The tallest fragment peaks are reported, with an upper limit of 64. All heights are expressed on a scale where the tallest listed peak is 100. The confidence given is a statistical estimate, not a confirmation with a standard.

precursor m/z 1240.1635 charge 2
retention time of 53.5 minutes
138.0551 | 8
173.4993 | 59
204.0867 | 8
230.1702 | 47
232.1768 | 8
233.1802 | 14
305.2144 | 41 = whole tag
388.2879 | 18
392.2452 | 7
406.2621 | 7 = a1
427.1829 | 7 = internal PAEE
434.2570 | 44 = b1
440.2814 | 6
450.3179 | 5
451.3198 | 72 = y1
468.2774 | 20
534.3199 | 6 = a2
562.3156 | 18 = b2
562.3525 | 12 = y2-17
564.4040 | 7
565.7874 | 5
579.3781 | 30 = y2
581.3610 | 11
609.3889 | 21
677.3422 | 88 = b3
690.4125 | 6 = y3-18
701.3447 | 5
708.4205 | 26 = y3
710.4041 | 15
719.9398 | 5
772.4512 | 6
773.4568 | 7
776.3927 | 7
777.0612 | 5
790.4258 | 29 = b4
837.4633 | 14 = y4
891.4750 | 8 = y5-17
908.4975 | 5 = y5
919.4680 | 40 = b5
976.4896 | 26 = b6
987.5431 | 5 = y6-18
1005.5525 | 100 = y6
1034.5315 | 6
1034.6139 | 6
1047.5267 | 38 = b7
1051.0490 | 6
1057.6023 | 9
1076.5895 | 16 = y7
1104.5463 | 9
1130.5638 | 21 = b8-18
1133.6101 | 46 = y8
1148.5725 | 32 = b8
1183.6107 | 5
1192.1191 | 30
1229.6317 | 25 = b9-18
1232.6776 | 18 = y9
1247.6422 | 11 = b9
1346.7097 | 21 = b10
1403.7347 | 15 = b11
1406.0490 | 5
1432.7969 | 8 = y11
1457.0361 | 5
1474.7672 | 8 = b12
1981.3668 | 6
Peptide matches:
#1 [+304.2071]-EQDLEGATVVGAPAEEQK[+304.2071] 0.99
Modifications: a TMTpro tag on the N-terminus and a TMTpro tag on K18
Precursor mass error: +1.0 ppm
Share of listed intensity explained: 69%
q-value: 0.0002
From protein: Microtubule-associated protein tau (Mapt, P19332)
Protein positions: 311-328

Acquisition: This sample is of Rattus norvegicus origin. Experimental condition: material: whole brain. Proteolysis: trypsin. Setup: Orbitrap Fusion, HCD.